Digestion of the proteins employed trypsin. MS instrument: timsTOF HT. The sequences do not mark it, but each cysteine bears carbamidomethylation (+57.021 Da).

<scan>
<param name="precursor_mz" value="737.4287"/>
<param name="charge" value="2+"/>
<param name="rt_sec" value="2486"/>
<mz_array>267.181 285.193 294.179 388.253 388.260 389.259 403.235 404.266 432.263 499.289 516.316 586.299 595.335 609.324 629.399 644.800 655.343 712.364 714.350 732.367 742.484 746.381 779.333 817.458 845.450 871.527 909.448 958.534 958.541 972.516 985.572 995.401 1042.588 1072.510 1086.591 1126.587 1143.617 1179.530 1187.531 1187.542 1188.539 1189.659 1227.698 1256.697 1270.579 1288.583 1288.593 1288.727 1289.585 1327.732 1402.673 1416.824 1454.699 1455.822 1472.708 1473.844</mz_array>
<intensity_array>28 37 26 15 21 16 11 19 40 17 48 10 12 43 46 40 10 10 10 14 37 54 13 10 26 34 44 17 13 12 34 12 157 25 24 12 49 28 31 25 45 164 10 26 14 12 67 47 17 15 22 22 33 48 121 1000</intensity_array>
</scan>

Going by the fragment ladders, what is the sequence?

Taking the precursor at m/z 737.4287 with its charge of 2+, we get a neutral mass of 1472.843 Da.

From the C-terminus, the y series, with water plus one proton (19.018) as its origin:
y(n) 388.253: +369.235 = a gap (residues unknown)
y(n) 516.316: +128.063 = Q
y(n) 629.399: +113.083 = L/I
y(n) 742.484: +113.085 = L/I
y(n) 871.527: +129.043 = E
y(n) 985.572: +114.045 = N
y(n) 1042.588: +57.016 = G
y(n) 1189.659: +147.071 = F
y(n) 1288.727: +99.068 = V
y(n) 1416.824: +128.097 = K
MH+ exceeds the last y ion by 57.03, corresponding to G

Stepping through the b ions from the N-terminus, beginning from a proton (1.007):
b(n) 285.193: +284.186 = possibly K + R (order not shown)
b(n) 432.263: +147.070 = F
b(n) 732.367: +300.104 = possibly H + Y, or N + W (order not shown)
b(n) 845.450: +113.083 = L/I
b(n) 958.534: +113.084 = L/I
b(n) 1086.591: +128.057 = Q
b(n) 1143.617: +57.026 = G
b(n) 1256.697: +113.080 = L/I
b(n) 1327.732: +71.035 = A
Remaining mass between the last b ion and MH+ - H2O: 128.11 = K

The matching sequence is GKVFGNELLQGIAK, which has a calculated mass of 1472.835 Da. The mass differences alone cannot distinguish L from I.

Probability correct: 0.99
Ions assigned:
y4+ 388.253
y5+ 516.316
y6+ 629.399
y7+ 742.484
y8+ 871.527
y9+ 985.572
y10+ 1042.588
y11+ 1189.659
y11++ 595.335
y12+ 1288.727
y13+ 1416.824
b3+ 285.193
b4+ 432.263
b7+ 732.367
b8+ 845.450
b9+ 958.534
b10+ 1086.591
b11+ 1143.617
b12+ 1256.697
b13+ 1327.732
y5-NH3+ 499.289
b3-H2O+ 267.181
b6-NH3+ 586.299
b7-H2O+ 714.350
b11-NH3+ 1126.587
a4+ 404.266
a8+ 817.458
precursor+ 1473.844
Likely interfering peptide: ALTDYYHSLDFK/2 at m/z 736.86, with y2+ 294.179, y5+ 609.324, y6+ 746.381, y7+ 909.448, y8+ 1072.510, b10+ 1179.530, y9+ 1187.542, y10+ 1288.583